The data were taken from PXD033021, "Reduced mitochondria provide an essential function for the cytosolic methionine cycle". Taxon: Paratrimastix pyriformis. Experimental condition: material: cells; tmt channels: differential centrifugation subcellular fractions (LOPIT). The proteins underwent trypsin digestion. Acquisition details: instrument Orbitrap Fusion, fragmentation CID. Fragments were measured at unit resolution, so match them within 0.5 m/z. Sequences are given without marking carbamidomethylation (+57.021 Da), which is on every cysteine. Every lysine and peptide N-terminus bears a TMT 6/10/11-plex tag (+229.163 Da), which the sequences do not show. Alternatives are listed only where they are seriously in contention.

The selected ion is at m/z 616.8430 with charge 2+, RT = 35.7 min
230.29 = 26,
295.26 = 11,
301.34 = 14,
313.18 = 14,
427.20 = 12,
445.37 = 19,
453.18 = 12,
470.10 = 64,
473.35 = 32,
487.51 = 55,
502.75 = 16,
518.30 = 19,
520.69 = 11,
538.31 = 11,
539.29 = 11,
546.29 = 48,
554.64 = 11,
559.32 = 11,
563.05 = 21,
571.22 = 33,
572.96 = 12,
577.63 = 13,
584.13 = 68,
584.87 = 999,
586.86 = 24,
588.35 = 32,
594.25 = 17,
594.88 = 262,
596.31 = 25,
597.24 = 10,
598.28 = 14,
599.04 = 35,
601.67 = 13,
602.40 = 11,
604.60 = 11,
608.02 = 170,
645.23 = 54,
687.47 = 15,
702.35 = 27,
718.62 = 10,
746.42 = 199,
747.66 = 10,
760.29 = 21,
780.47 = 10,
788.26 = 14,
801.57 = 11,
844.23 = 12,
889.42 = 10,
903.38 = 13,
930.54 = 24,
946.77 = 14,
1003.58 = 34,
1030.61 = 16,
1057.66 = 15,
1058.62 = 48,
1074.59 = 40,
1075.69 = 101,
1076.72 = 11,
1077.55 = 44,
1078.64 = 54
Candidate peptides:
1) GGTTVTPSQR	high, 99%
Calculated mass: 1231.6724 Da; Mass error: -0.7 ppm; Bond coverage: 5 of 9; Protein match: RRM domain-containing protein (PAPYR_6800, A0ABQ8UEJ0); Protein positions: 70-79; Organism: Paratrimastix pyriformis; Observed mass: 1231.671 Da
Peak labels:
230.29 = 26 <?>,
295.26 = 11 <?>,
301.34 = 14 <?>,
313.18 = 14 <?>,
427.20 = 12 <?>,
445.37 = 19 <?>,
453.18 = 12 <?>,
470.10 = 64 <?>,
473.35 = 32 <?>,
487.51 = 55 <?>,
502.75 = 16 <?>,
518.30 = 19 <?>,
520.69 = 11 <?>,
538.31 = 11 <?>,
539.29 = 11 <?>,
546.29 = 48 <b4>,
554.64 = 11 <?>,
559.32 = 11 <?>,
563.05 = 21 <?>,
571.22 = 33 <y5-17>,
572.96 = 12 <?>,
577.63 = 13 <?>,
584.13 = 68 <?>,
584.87 = 999 <?>,
586.86 = 24 <?>,
588.35 = 32 <y5>,
594.25 = 17 <?>,
594.88 = 262 <?>,
596.31 = 25 <?>,
597.24 = 10 <?>,
598.28 = 14 <?>,
599.04 = 35 <?>,
601.67 = 13 <?>,
602.40 = 11 <?>,
604.60 = 11 <?>,
608.02 = 170 <parent-18^2>,
645.23 = 54 <?>,
687.47 = 15 <?>,
702.35 = 27 <?>,
718.62 = 10 <?>,
746.42 = 199 <b6>,
747.66 = 10 <?>,
760.29 = 21 <?>,
780.47 = 10 <?>,
788.26 = 14 <?>,
801.57 = 11 <?>,
844.23 = 12 <?>,
889.42 = 10 <?>,
903.38 = 13 <?>,
930.54 = 24 <b8>,
946.77 = 14 <?>,
1003.58 = 34 <?>,
1030.61 = 16 <?>,
1057.66 = 15 <?>,
1058.62 = 48 <b9>,
1074.59 = 40 <?>,
1075.69 = 101 <?>,
1076.72 = 11 <?>,
1077.55 = 44 <?>,
1078.64 = 54 <?>